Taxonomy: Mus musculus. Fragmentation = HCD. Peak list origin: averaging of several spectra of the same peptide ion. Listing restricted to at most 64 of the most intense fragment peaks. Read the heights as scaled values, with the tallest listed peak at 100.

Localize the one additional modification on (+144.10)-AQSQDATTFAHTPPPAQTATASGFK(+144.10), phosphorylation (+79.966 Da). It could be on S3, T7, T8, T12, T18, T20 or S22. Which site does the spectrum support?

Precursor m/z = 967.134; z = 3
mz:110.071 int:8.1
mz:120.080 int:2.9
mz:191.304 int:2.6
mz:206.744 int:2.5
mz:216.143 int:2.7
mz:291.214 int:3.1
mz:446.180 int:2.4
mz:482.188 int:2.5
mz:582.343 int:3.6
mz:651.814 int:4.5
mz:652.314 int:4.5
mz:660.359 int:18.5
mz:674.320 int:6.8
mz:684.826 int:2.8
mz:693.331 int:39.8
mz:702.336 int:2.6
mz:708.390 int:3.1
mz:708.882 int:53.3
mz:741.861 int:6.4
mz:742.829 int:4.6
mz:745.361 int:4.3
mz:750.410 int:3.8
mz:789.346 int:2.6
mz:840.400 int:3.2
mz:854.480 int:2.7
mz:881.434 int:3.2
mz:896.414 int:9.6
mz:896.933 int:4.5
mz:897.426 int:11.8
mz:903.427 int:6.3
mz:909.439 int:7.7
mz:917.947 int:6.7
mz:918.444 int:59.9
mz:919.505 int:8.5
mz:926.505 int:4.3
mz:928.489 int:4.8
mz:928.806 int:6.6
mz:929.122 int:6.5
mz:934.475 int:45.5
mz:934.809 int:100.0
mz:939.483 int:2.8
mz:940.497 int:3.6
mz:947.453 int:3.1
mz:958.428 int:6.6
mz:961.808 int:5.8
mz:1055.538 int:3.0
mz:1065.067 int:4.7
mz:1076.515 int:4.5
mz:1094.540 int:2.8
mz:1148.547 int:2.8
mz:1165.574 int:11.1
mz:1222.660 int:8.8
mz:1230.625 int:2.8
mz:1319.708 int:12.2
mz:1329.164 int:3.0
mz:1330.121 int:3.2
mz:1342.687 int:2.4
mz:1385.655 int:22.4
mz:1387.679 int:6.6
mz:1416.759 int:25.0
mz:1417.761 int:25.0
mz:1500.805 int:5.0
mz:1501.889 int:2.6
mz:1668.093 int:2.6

Result: site T12, (+144.10)-AQSQDATTFAHT(+79.97)PPPAQTATASGFK(+144.10). When tested against b11++ at 651.814, y16++ at 903.427 and b10 at 1165.574, the placement at T12 holds and the placement at T8 does not. Compatible with b11++ at 651.814, y16++ at 903.427 and b10 at 1165.574: T12. Not compatible: T7. y12++ at 660.359, y13++ at 708.882 and y13 at 1416.759 can be explained by T12 but not by T18.

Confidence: very strong, 99%
Identified fragments: 110.071: H immonium, 120.080: F immonium, 216.143: b1, 291.214: y1, 582.343: y4, 651.814: b11++, 652.314: b11++ 13C, 660.359: y12++, 674.320: b5, 693.331: b12-H3PO4++, 708.882: y13++, 741.861: b13-H3PO4++, 745.361: b6, 750.410: y14-H3PO4++, 903.427: y16++, 926.505: y8, 934.475: precursor-H3PO4+++, 934.809: precursor-H3PO4+++ 13C, 947.453: b8, 1076.515: b9-H2O, 1094.540: b9, 1148.547: b10-NH3, 1165.574: b10, 1222.660: y11, 1319.708: y12, 1385.655: b12-H3PO4, 1416.759: y13, 1417.761: y13 13C